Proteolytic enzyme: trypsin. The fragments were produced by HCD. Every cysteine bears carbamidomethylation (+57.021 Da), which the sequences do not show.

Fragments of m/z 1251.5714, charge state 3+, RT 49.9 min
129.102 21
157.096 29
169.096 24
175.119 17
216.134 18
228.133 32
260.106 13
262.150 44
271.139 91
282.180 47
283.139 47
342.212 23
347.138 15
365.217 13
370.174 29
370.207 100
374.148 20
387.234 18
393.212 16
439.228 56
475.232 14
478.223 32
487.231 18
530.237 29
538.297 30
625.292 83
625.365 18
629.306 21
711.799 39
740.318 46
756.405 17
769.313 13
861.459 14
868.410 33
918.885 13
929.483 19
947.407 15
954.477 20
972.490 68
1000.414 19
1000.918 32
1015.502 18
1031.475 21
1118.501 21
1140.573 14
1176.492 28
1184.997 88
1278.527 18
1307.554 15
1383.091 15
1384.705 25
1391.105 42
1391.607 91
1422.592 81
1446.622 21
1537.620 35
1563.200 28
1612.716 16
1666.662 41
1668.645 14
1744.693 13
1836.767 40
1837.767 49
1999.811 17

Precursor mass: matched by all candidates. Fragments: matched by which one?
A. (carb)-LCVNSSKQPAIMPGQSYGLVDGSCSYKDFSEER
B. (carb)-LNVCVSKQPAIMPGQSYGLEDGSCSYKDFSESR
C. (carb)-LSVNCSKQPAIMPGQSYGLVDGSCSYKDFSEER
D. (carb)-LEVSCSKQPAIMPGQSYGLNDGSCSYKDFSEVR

Option: B; peptide: (carb)-LNVCVSKQPAIMPGQSYGLEDGSCSYKDFSESR. Matches among the b and y ions: 3 for A, 28 for B, 2 for C and 2 for D.

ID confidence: very strong
Ions assigned:
- a1, 129.102
- b1, 157.096
- internal PA, 169.096
- y1, 175.119
- internal SK, 216.134
- internal VC, 260.106
- y2, 262.150
- b2, 271.139
- internal PAI, 282.180
- internal PGQ, 283.139
- a3, 342.212
- internal CVS, 347.138
- internal PGQS, 370.174
- b3, 370.207
- internal NVC, 374.148
- internal CVSK, 475.232
- y4, 478.223
- b4, 530.237
- y5, 625.292
- b5, 629.306
- y12++, 711.799
- y6, 740.318
- y13++, 769.313
- y7, 868.410
- y16++, 918.885
- b8-H2O, 954.477
- b8, 972.490
- y17++, 1000.414
- y17++ 13C, 1000.918
- y8, 1031.475
- y9, 1118.501
- b10, 1140.573
- y21-NH3++, 1176.492
- y21++, 1184.997
- y10, 1278.527
- b12, 1384.705
- y25++, 1391.105
- y25++ 13C, 1391.607
- y12, 1422.592
- y26-NH3++, 1446.622
- y13, 1537.620
- y14, 1666.662
- y16, 1836.767
- y16 13C, 1837.767
- y17, 1999.811